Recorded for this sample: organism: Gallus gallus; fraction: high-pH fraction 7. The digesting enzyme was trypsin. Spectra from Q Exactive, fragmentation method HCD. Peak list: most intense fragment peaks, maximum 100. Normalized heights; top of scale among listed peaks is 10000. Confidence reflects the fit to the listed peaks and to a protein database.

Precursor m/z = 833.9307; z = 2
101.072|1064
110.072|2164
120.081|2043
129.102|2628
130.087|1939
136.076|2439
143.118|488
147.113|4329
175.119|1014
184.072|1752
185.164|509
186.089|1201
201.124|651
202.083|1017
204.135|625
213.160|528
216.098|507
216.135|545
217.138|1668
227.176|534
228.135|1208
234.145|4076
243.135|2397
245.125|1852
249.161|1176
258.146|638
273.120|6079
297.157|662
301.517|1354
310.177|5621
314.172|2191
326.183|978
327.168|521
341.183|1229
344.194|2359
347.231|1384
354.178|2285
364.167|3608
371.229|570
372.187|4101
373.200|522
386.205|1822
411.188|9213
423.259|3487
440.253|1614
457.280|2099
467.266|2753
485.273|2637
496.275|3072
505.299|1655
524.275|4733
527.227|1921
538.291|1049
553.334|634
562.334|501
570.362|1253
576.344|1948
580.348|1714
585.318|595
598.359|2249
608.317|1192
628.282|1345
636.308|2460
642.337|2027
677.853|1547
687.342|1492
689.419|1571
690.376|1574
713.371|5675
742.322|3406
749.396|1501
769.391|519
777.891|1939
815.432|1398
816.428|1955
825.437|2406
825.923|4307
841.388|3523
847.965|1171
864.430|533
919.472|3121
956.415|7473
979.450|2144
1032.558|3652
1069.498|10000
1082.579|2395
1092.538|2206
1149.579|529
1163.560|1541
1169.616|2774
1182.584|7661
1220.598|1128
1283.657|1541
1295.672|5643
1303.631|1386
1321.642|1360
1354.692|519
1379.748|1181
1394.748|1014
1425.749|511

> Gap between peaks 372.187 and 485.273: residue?
Here the gap is 113.086, a match for leucine or isoleucine (L/I) with its residue mass of 113.084.

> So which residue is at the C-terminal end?
Lysine, symbol K.

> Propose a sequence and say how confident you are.
GSGAVLLIDVNTYC[Carbamidomethyl]GK (0.99)

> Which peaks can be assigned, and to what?
129.102: y1-H2O; 130.087: y1-NH3; 136.076: immonium Y; 147.113: y1; 184.072: b3-H2O; 202.083: b3; 204.135: y2; 216.098: SGA internal; 228.135: GAV internal; 245.125: a4; 273.120: b4; 344.194: a5; 354.178: b5-H2O; 364.167: y3; 372.187: b5; 457.280: a6; 467.266: b6-H2O; 485.273: b6; 527.227: y4; 570.362: a7; 580.348: b7-H2O; 598.359: b7; 628.282: y5; 742.322: y6; 841.388: y7; 956.415: y8; 1069.498: y9; 1182.584: y10; 1295.672: y11; 1394.748: y12